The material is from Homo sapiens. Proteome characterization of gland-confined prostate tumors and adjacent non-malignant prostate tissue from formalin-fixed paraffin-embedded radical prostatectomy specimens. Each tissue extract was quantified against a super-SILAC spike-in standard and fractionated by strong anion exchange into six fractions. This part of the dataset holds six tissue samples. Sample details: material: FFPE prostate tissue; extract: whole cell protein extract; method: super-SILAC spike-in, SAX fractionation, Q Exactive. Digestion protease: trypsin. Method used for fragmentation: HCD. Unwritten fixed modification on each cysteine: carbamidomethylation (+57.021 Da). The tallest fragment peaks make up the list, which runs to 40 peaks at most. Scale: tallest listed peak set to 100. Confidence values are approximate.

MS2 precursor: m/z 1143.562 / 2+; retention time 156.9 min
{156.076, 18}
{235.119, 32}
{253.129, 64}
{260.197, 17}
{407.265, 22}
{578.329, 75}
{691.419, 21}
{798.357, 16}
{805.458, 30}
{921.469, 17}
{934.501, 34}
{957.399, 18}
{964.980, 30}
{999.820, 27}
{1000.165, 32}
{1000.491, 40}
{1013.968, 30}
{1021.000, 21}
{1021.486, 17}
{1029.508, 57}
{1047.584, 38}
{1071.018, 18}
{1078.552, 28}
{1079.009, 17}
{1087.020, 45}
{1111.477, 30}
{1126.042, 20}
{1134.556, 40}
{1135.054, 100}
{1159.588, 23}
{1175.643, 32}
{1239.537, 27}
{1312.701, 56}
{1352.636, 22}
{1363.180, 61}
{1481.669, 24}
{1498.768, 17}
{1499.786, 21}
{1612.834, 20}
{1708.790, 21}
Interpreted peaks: y_2+ 260.197, y_3+ 407.265, y_5+ 578.329, y_6+ 691.419, b_13++ 798.357, y_7+ 805.458, y_15++ 921.469, y_8+ 934.501, b_8-NH3+ 957.399, y_16++ 964.980, b_17++ 1013.968, y_17-NH3++ 1021.000, y_17++ 1029.508, y_9+ 1047.584, y_18++ 1087.020, b_9+ 1111.477, p-H2O++ 1134.556, p-NH3++ 1135.054, y_10+ 1175.643, b_10+ 1239.537, y_11+ 1312.701, b_11+ 1352.636, b_12+ 1481.669, y_12+ 1498.768, y_13+ 1612.834, b_14+ 1708.790
Leading candidate: IN[Deamidated]ESTQNWHQLENIGNFIK
Certainty: almost certain
PTMs: deamidation on N2
Monoisotopic mass: 2285.1077 Da
Organism: Homo sapiens
Precursor neutral mass: 2285.109 Da